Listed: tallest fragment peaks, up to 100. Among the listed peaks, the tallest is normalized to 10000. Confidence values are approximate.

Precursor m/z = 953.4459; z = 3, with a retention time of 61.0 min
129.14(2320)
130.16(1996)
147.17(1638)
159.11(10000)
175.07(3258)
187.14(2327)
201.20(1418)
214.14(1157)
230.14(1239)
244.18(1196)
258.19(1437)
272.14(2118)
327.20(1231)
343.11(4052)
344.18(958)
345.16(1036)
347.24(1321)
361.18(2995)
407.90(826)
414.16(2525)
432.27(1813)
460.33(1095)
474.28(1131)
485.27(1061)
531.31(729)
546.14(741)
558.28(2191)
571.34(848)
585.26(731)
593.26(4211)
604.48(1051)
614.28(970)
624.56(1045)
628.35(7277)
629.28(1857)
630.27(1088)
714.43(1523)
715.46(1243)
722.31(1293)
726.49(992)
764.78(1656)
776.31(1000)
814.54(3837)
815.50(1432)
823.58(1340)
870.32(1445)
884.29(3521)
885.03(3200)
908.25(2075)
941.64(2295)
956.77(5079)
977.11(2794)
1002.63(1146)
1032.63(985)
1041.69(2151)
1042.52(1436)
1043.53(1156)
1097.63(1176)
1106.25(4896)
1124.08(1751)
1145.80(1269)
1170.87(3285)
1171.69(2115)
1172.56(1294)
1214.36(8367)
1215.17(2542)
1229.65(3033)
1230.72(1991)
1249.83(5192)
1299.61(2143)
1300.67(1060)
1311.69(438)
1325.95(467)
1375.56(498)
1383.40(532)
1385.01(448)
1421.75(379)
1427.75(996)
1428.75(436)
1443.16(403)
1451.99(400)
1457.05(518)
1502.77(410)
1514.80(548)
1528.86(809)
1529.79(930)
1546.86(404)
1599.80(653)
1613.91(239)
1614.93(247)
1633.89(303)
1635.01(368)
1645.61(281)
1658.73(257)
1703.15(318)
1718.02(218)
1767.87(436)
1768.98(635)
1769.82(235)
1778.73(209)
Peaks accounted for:
m/z 347.24: y3+
m/z 460.33: y4+
m/z 531.31: y5+
m/z 628.35: y6+
m/z 814.54: y7+
m/z 407.90: y7++
m/z 1042.52: y9+
m/z 1299.61: y11+
m/z 1427.75: y12+
m/z 714.43: y12++
m/z 1528.86: y13+
m/z 764.78: y13++
m/z 1599.80: y14+
m/z 1767.87: y16+
m/z 884.29: y16++
m/z 941.64: y17++
m/z 977.11: y18++
m/z 1041.69: y19++
m/z 1106.25: y20++
m/z 1170.87: y21++
m/z 1214.36: y22++
m/z 1249.83: y23++
m/z 361.18: b3+
m/z 432.27: b4+
m/z 272.14: y2-H2O+
m/z 1032.63: y19-H2O++
m/z 343.11: b3-H2O+
m/z 414.16: b4-H2O+
m/z 147.17: a2+
m/z 175.07: y1+ or b2+
m/z 159.11: immonium W
m/z 629.28: y6+ 13C
m/z 815.50: y7+ 13C
m/z 1043.53: y9+ 13C
m/z 1300.67: y11+ 13C
m/z 1428.75: y12+ 13C
m/z 1529.79: y13+ 13C
Sequence: SSWASEEEANPAATKQEEVWPALGDR
Certainty: firm, 99%
Modified residues: none
Mass error: +0.1 ppm
Backbone bonds with an ion: 18 of 25
From protein: Huntingtin (HTT, P42858)
Position in protein: 1107-1132
Precursor neutral mass: 2857.316 Da
Order not shown by the fragments: S1-W3, P11-A12, Q16-E17, E18-V19, G24-R26

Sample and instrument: Derived from Homo sapiens. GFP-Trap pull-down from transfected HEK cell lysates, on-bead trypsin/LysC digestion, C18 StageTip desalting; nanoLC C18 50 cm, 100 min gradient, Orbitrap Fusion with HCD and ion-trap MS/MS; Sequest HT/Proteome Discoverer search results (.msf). Experimental condition: strain: HEK; material: cell lysate; extract: GFP-Trap immunoprecipitation, on-bead trypsin/LysC digest; time: 2 days after transfection. Proteins were proteolysed with trypsin. Fragment spectra were generated by HCD and measured on Orbitrap Fusion. Expect fragment mass errors of up to 0.5 m/z.